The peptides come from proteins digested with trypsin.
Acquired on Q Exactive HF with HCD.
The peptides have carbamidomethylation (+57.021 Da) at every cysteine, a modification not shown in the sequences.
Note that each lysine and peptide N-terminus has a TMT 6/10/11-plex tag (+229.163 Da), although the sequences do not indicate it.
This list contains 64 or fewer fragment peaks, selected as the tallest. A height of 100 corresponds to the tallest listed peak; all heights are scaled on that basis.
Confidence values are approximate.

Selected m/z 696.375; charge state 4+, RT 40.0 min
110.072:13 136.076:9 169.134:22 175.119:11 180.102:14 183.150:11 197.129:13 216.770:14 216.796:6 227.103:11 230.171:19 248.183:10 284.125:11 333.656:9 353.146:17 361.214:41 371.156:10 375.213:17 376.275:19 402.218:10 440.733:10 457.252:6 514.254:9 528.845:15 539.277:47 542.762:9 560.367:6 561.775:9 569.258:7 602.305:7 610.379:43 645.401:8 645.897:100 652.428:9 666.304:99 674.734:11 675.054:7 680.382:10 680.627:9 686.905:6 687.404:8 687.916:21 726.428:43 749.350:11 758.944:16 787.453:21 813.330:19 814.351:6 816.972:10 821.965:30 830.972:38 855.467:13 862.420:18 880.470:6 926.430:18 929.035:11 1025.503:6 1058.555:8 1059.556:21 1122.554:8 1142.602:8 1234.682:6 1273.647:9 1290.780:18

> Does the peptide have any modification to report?
Yes, the following: oxidation on M16.

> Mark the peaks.
175.12 y1 +R
569.26 y4 +AYC
666.30 y5 +P
333.66 y5^2+
813.33 y6 +M[Oxidation]
926.43 y7 +L
1025.50 y8 +V
1122.55 y9 +P
561.78 y9^2+
528.85 b6^2+
610.38 b7^2+ +Y
1290.78 b8 +A
645.90 b8^2+
758.94 b10^2+ +PE
787.45 b11^2+ +G
830.97 b12^2+ +S
929.04 b14^2+ +PV
862.42 y7-CH4SO
1058.56 y9-CH4SO
821.97 b12-H2O^2+
169.13 int. PV-CO
197.13 int. PV
227.10 int. PE
284.13 int. PEG
371.16 int. PEGS
457.25 int. PVLM[Oxidation]
136.08 immonium Y
230.17 tag ion

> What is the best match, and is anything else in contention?
LKPSTAYAPEGSPVLM[Oxidation]PAYCR
How sure: confident